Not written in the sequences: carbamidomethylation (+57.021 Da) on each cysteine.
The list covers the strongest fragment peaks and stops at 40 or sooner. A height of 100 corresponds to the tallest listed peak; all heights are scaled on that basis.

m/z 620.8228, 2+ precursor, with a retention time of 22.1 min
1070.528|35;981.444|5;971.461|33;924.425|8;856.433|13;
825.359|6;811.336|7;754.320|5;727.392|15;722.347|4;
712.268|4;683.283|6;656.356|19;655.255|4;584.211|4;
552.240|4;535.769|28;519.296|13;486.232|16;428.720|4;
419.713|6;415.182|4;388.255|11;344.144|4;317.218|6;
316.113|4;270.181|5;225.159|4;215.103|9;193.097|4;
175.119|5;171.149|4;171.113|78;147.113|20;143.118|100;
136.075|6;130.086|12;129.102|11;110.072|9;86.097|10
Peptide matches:
  AVVDEAHMAGIK, very strong
PTMs: none
Formula: C53H89N15O17S
Calculated monoisotopic mass: 1239.6282 Da
Mass error: +2.3 ppm
Intensity explained: 89%
Protein match: L-lysine/L-arginine carboxypeptidase (CCNA_02754, A0A0H3CAM5)
Measured neutral mass: 1239.631 Da
Order taken from the database: A1-V2
Peaks accounted for: [(147.113, "y(1)+"), (317.218, "y(3)+"), (388.255, "y(4)+"), (519.296, "y(5)+"), (656.356, "y(6)+"), (727.392, "y(7)+"), (856.433, "y(8)+"), (428.720, "y(8)++"), (971.461, "y(9)+"), (486.232, "y(9)++"), (1070.528, "y(10)+"), (535.769, "y(10)++"), (171.113, "b(2)+"), (270.181, "b(3)+"), (722.347, "b(7)+"), (924.425, "b(9)+"), (981.444, "b(10)+"), (129.102, "y(1)-H2O+"), (130.086, "y(1)-NH3+"), (419.713, "y(8)-H2O++"), (143.118, "a(2)+"), (215.103, "VD internal"), (316.113, "DEA internal"), (344.144, "VDE internal"), (415.182, "VDEA internal"), (86.097, "L/I immonium"), (110.072, "H immonium")]

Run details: Species of origin: Caulobacter vibrioides. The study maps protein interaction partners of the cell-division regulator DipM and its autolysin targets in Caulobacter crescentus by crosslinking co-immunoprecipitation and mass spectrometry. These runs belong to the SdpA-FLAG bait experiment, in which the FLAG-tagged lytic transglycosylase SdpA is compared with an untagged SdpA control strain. The sample: strain: NA1000 derivative; material: cells; extract: anti-FLAG co-immunoprecipitation after formaldehyde crosslinking. Digestion was done with trypsin. Instrument = Q Exactive Plus; fragmentation = HCD.